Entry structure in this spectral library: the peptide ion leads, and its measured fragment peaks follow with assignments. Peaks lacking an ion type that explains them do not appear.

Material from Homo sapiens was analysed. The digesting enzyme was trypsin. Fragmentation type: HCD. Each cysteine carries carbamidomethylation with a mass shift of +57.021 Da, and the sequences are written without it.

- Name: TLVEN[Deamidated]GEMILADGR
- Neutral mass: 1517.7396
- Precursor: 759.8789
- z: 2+
m/z (Th)	rel_int	ion
102.0556	6	Imm-E
175.1194	14	y1
185.1651	8	internal-LV-CO
187.1444	80	a2
201.1239	18	internal-VE-CO
213.1601	5	internal-LV
215.1394	100	b2
229.1183	17	internal-VE
232.1407	34	y2
314.2077	15	b3
347.1674	8	y3
357.1792	4	internal-LADG
418.2051	15	y4
531.2891	25	y5
603.2792	5	y11++
644.3752	12	y6
775.4152	15	y7
904.4579	6	y8
961.4767	16	y9
1076.5049	39	y10
1187.5343	6	y11-H2O
1205.5485	29	y11
1304.6160	12	y12
Estimated confidence: 0.99